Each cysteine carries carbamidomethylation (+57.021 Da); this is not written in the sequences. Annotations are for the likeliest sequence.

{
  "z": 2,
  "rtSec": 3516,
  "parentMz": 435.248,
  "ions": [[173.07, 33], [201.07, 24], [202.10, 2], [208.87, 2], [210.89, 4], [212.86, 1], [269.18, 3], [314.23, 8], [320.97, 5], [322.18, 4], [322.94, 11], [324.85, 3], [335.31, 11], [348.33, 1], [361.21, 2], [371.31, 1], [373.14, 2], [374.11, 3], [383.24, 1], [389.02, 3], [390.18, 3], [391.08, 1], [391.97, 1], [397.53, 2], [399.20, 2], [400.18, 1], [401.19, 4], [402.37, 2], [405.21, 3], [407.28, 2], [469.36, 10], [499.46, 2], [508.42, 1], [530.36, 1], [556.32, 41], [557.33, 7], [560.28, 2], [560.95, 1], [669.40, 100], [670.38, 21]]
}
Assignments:
| m/z | ion |
|---|---|
| 322.18 | y2 |
| 469.36 | y3 |
| 556.32 | y4 |
| 669.40 | y5 |
| 335.31 | y5++ |
| 201.07 | b2 |
| 314.23 | b3 |
| 401.19 | b4 |
| 173.07 | a2 |
| 557.33 | y4 iso1 |
| 670.38 | y5 iso1 |
Candidates, best first: {"SIISFFR": "99%"}
PTMs: none | Matched intensity: 79% | Backbone bonds with an ion: 4 of 6 | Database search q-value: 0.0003 | Protein: ATP-dependent RNA helicase (TCDM_04530, V5BGH6) | Observed mass: 868.481 Da

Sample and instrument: Sampled organism(s): Trypanosoma cruzi Dm28c. Conditions of this sample: strain: Dm28c; genotype: wild type. Peptides were produced with trypsin as the protease. The measurements were made on LTQ Orbitrap XL ETD. Fragment masses are of low resolution, good to about 0.5 m/z.